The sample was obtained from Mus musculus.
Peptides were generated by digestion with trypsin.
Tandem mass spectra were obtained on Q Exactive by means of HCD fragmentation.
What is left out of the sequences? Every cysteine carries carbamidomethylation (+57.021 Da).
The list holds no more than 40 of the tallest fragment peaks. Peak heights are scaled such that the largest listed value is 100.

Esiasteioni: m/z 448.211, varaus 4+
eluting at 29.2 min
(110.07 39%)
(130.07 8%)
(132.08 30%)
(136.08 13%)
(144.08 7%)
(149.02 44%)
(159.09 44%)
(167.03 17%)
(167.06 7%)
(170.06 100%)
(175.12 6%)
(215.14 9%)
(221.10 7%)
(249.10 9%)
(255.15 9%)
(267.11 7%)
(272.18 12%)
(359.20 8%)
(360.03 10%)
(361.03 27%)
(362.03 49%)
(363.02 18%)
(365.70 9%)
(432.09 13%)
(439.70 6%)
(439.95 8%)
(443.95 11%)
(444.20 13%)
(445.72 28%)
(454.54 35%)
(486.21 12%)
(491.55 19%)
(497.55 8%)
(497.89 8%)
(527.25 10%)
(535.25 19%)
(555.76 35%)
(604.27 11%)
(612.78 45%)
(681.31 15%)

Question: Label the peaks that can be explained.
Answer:
* 175.12 = y1+ +R
* 359.20 = y3+ +PS
* 365.70 = y6++ +QSR
* 445.72 = y7++ +C
* 527.25 = y8++ +Y
* 555.76 = y9++ +G
* 612.78 = y10++ +N
* 681.31 = y11++ +H
* 454.54 = y11+++
* 497.55 = y12+++ +E
* 535.25 = y13+++ +I
* 604.27 = y10-NH3++
* 272.18 = a2+
* 443.95 = precursor-NH3++++
* 249.10 = int EH-H2O
* 267.11 = int EH
* 110.07 = immonium H
* 136.08 = immonium Y
* 159.09 = immonium W
* 444.20 = precursor-NH3++++ isotope
* 497.89 = y12+++ isotope

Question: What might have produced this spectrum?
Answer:
1) WIEHNGYCQSRPSR	0.99

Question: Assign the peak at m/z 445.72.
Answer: m/z 445.72 is identified as y7++, representing the last 7 residues (CQSRPSR), charge 2+.

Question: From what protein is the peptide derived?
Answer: Retinol-binding protein 4 (Rbp4, Q00724), residues 185 to 198.